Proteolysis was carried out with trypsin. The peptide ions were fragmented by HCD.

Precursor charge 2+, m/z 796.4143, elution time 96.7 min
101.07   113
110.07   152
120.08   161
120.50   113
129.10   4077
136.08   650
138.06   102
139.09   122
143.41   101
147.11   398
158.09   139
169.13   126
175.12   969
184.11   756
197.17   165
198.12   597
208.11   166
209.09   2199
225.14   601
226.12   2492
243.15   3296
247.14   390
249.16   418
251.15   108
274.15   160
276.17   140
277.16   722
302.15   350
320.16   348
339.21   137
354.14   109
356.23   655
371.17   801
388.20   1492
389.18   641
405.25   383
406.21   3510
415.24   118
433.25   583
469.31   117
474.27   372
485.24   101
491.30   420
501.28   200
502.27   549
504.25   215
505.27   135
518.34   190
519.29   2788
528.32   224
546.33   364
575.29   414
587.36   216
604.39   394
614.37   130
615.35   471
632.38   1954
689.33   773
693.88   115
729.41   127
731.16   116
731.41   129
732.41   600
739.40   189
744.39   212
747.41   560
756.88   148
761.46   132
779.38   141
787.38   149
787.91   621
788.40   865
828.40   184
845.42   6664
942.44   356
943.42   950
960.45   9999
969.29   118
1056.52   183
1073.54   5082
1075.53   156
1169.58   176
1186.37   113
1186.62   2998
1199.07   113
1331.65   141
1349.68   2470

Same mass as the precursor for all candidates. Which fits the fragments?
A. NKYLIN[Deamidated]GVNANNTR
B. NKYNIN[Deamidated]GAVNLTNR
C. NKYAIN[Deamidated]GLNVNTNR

A

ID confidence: very strong
Peak identities: 175.12 y_1+, 276.17 y_2+, 504.25 y_4+, 575.29 y_5+, 689.33 y_6+, 788.40 y_7+, 845.42 y_8+, 960.45 y_9+, 1073.54 y_10+, 1186.62 y_11+, 1349.68 y_12+, 739.40 y_13++, 243.15 b_2+, 406.21 b_3+, 519.29 b_4+, 632.38 b_5+, 747.41 b_6+, 158.09 y_1-NH3+, 828.40 y_8-NH3+, 942.44 y_9-H2O+, 943.42 y_9-NH3+, 1056.52 y_10-NH3+, 1169.58 y_11-NH3+, 225.14 b_2-H2O+, 226.12 b_2-NH3+, 388.20 b_3-H2O+, 389.18 b_3-NH3+, 501.28 b_4-H2O+, 502.27 b_4-NH3+, 615.35 b_5-NH3+, 491.30 a_4+, 604.39 a_5+, 787.91 precursor-NH3++, 249.16 int YL-CO, 277.16 int YL, 405.25 int KYL, 505.27 int YLIN[Deamidated], 518.34 int KYLI, 136.08 imm(Y)